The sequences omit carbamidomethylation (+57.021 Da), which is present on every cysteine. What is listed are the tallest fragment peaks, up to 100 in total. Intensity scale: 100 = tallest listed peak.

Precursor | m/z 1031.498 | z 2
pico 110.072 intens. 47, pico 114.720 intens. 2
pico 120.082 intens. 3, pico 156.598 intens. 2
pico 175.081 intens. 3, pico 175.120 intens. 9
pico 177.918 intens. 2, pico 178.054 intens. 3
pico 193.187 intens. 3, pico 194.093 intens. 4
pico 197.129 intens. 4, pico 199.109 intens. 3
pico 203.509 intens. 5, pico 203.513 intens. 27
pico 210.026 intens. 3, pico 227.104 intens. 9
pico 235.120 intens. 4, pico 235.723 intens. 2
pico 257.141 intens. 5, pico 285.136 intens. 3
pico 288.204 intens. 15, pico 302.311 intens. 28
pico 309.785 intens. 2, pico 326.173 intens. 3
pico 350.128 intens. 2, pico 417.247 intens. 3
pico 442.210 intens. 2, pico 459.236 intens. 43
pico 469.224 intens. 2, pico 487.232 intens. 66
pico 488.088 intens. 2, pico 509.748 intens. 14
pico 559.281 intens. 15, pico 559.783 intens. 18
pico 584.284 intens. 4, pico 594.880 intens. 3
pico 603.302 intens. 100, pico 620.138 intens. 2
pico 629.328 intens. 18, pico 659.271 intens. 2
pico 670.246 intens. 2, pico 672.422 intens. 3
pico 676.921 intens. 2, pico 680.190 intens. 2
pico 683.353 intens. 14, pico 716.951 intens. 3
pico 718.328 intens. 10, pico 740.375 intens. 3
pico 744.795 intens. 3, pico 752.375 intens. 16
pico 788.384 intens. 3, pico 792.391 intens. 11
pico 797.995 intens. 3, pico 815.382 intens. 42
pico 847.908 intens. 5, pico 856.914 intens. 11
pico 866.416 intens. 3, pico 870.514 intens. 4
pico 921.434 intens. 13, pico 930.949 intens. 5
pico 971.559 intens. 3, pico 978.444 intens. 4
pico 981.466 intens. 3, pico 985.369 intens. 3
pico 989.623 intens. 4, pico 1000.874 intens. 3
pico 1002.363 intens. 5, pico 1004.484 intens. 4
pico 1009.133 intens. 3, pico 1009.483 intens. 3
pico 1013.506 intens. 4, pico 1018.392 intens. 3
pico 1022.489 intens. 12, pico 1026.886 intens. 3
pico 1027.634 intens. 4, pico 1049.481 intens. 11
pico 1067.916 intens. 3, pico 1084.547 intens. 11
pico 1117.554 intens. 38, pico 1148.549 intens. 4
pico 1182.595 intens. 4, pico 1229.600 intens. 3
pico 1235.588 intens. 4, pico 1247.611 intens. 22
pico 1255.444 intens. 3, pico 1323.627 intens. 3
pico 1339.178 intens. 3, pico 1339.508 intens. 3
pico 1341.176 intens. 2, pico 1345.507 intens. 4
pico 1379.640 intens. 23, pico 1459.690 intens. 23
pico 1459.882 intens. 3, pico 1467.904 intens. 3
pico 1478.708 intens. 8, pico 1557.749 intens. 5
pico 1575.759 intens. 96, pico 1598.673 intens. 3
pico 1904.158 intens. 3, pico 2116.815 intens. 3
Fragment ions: {"y1": 175.120, "y4": 603.302, "y5": 718.328, "y6": 815.382, "y7": 978.444, "y8": 1049.481, "y9": 1148.549, "y10": 1235.588, "y12": 1379.640, "y13": 1478.708, "y14": 1575.759, "y14^2": 788.384, "y15^2": 856.914, "b4": 487.232, "b5": 584.284, "b6": 683.353, "b7": 740.375, "b10": 1013.506, "b11": 1084.547, "b12": 1247.611, "b14": 1459.690, "y14-18": 1557.749, "y15-18^2": 847.908, "y16-18^2": 921.434, "b4-18": 469.224, "b12-18": 1229.600, "a4": 459.236, "p-18^2": 1022.489, "PV internal": 197.129, "HP internal": 235.120, "FH-28 internal": 257.141, "FH internal": 285.136, "immonium H": 110.072, "immonium F": 120.082}
Sequence: TTFHPVGSSVAYPN(deam)HYQR - 0.99
Mods: deamidation on N14; Explained intensity: 63%; Backbone bonds with an ion: 13 of 17; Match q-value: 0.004; Precursor neutral mass: 2060.981 Da

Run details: Sample source (organism): Bos taurus. Pooled oocytes lysed in 8 M urea, reduced, alkylated, trypsin digested, desalted on Oasis HLB; nanoAcquity UPLC with a T3 HSS C18 column and a 155 min gradient; Q Exactive HF, DDA Top20. The sample: material: in vitro matured oocytes (pool of 200). Protease for the digest: trypsin.